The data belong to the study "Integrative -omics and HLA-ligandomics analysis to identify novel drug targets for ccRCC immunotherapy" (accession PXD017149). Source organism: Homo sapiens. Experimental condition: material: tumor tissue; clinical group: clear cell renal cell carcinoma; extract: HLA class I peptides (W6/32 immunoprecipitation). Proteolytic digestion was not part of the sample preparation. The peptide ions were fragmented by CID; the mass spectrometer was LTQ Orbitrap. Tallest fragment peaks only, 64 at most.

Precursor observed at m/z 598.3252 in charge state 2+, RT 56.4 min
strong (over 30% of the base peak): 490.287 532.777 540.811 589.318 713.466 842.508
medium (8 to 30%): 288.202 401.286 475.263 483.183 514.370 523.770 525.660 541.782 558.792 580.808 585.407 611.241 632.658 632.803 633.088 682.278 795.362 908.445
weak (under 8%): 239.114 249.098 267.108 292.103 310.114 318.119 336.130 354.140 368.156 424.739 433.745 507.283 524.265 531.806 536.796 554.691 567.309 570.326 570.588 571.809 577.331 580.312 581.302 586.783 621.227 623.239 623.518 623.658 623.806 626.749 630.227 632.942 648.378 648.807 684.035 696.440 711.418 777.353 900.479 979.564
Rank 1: DTHEQAILRL
Posterior probability: 99%
Mods: none; Calculated mass: 1194.6357 Da; Error: +0.1 ppm; Order taken from the database: none
Peak labels: 239.114 [int TH], 249.098 [int HE-H2O], 267.108 [int HE], 288.202 [y(2)], 336.130 [b(3)-H2O], 354.140 [b(3)], 368.156 [int THE], 401.286 [y(3)], 483.183 [b(4)], 490.287 [y(8)++], 514.370 [y(4)], 523.770 [b(9)-H2O++], 524.265 [b(9)-NH3++], 531.806 [y(9)-H2O++], 532.777 [b(9)++], 540.811 [y(9)++], 585.407 [y(5)], 589.318 [precursor-H2O++], 611.241 [b(5)], 682.278 [b(6)], 696.440 [y(6)-NH3], 713.466 [y(6)], 777.353 [b(7)-H2O], 795.362 [b(7)], 842.508 [y(7)], 908.445 [b(8)], 979.564 [y(8)]